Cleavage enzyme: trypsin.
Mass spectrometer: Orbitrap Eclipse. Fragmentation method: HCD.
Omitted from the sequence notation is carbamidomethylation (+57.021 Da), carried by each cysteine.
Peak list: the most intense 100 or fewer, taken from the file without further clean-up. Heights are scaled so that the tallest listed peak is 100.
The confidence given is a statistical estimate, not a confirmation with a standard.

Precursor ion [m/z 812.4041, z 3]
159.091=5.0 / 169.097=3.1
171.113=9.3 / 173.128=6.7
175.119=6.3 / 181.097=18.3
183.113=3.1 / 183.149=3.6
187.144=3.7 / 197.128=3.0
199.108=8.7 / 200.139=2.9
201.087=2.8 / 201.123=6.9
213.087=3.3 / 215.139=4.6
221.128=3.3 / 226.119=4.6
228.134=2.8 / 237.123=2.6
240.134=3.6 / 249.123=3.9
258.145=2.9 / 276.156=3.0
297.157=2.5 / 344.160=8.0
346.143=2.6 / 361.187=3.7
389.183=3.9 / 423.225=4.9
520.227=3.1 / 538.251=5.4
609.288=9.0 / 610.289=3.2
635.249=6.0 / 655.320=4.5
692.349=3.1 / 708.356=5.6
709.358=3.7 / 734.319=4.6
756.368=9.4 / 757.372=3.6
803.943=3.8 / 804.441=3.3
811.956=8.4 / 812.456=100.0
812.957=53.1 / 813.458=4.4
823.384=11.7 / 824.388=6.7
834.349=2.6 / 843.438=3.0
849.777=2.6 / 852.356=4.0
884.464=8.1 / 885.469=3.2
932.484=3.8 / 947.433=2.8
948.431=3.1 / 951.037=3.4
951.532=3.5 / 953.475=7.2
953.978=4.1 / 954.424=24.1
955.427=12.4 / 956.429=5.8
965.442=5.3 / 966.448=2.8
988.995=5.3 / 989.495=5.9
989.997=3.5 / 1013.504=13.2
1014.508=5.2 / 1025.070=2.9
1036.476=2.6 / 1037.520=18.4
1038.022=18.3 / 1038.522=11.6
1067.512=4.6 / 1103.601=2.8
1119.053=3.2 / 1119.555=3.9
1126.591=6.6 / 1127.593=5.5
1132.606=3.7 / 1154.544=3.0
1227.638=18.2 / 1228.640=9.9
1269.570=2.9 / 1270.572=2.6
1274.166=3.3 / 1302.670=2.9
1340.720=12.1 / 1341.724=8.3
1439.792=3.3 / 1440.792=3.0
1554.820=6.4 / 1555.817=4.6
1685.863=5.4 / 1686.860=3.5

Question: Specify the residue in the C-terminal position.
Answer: Arginine, symbol R.

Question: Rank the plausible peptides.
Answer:
  PTYPAGYMDVITLEKTGEFFR, probability 99%

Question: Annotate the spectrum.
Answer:
| m/z | ion |
|---|---|
| 175.119 | y1 |
| 655.320 | y5 |
| 756.368 | y6 |
| 884.464 | y7 |
| 1013.504 | y8 |
| 1126.591 | y9 |
| 1227.638 | y10 |
| 1340.720 | y11 |
| 1439.792 | y12 |
| 1554.820 | y13 |
| 1685.863 | y14 |
| 843.438 | y14++ |
| 953.475 | y16++ |
| 988.995 | y17++ |
| 1037.520 | y18++ |
| 1119.053 | y19++ |
| 199.108 | b2 |
| 181.097 | b2-H2O |
| 344.160 | b3-H2O |
| 171.113 | a2 |
| 226.119 | int PAG |
| 346.143 | int MDV |
| 389.183 | int YPAG |
| 635.249 | int PAGYMD |
| 757.372 | y6 iso1 |
| 885.469 | y7 iso1 |
| 953.978 | y16++ iso1 |
| 989.495 | y17++ iso1 |
| 989.997 | y17++ iso2 |
| 1014.508 | y8 iso1 |
| 1038.022 | y18++ iso1 |
| 1038.522 | y18++ iso2 |
| 1119.555 | y19++ iso1 |
| 1127.593 | y9 iso1 |
| 1228.640 | y10 iso1 |
| 1341.724 | y11 iso1 |
| 1440.792 | y12 iso1 |
| 1555.817 | y13 iso1 |
| 1686.860 | y14 iso1 |

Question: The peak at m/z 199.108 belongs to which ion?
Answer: Peak m/z 199.108 -> b2: the first 2 residues (PT), charge 1+.

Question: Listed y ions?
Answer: y1, y5, y6, y7, y8, y9, y10, y11, y12, y13, y14, y16, y17, y18 and y19.

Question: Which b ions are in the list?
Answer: b2.